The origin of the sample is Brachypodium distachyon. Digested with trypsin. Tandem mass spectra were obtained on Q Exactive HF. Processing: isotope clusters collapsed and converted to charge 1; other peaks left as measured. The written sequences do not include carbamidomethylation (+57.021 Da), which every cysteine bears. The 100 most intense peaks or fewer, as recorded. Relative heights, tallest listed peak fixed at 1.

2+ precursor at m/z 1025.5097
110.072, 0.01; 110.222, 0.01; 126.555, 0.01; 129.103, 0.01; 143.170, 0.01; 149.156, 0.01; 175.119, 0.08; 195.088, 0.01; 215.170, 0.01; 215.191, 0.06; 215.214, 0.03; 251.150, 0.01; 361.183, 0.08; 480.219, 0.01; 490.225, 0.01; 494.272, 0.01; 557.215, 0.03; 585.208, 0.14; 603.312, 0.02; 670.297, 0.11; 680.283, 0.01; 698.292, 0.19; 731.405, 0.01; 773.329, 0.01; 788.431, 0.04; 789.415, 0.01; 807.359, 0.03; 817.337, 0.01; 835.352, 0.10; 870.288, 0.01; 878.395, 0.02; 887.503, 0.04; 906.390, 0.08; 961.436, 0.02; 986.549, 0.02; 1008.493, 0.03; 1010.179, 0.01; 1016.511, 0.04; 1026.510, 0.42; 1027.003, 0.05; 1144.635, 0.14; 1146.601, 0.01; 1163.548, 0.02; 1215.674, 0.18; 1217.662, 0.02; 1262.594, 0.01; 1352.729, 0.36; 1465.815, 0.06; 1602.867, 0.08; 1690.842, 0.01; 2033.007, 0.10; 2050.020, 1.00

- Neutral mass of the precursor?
  The expression (m/z − 1.00728) × 2 evaluates to 2049.005 Da.

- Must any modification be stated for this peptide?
  No modifications to list.

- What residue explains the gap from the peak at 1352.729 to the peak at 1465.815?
  Gap: 113.086 | Match: leucine or isoleucine (L/I) | Residue mass: 113.084

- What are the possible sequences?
  MSGGDHIHAGTVVGKLEGER (almost certain, 99%)

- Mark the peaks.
  175.119 y(1) | 361.183 y(3) | 490.225 y(4) | 603.312 y(5) | 731.405 y(6) | 788.431 y(7) | 887.503 y(8) | 1144.635 y(11) | 1215.674 y(12) | 1352.729 y(13) | 1465.815 y(14) | 1602.867 y(15) | 585.208 b(6) | 698.292 b(7) | 835.352 b(8) | 906.390 b(9) | 1262.594 b(13) | 680.283 b(7)-H2O | 817.337 b(8)-H2O | 557.215 a(6) | 670.297 a(7) | 807.359 a(8) | 878.395 a(9) | 1016.511 prec-H2O++ | 2050.020 prec | 251.150 HI internal | 110.072 imm(H)